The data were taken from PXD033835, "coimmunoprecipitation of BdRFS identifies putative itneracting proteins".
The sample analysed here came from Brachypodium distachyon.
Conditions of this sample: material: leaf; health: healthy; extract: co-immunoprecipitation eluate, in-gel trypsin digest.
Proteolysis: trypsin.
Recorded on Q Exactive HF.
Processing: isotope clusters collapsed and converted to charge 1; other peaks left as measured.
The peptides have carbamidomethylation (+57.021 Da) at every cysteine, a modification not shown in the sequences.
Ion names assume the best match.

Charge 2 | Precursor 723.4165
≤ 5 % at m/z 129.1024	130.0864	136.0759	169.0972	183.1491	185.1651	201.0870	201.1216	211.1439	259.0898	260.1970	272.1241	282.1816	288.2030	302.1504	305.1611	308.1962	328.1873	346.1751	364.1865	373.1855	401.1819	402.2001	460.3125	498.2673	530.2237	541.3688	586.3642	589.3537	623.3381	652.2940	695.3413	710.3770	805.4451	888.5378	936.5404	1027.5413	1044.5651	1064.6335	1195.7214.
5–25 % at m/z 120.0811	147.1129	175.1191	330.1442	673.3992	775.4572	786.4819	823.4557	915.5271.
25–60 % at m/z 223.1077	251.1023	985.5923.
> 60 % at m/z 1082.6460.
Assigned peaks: 147.1129 [y1 +K], 260.1970 [y2 +L], 460.3125 [y4 +SL], 589.3537 [y5 +E], 775.4572 [y7 +SV], 888.5378 [y8 +L], 985.5923 [y9 +P], 1082.6460 [y10 +P], 1195.7214 [y11 +L], 251.1023 [b2 +SY], 364.1865 [b3 +L], 129.1024 [y1-H2O], 130.0864 [y1-NH3], 1064.6335 [y10-H2O], 346.1751 [b3-H2O], 223.1077 [a2], 183.1491 [LP-CO internal], 201.1216 [LS internal], 211.1439 [LP internal], 308.1962 [LPP internal], 623.3381 [PPLSVE internal], 136.0759 [imm(Y)]
Interpretation: SYLPPLSVESLLK
Est. probability: 99%
Theoretical neutral mass: 1444.8177 Da; Precursor mass error: +0.5 ppm; Explained intensity: 72%; Observed mass: 1444.818 Da; Order not fixed by the main ion series: S1-Y2, S7-V8, S10-L11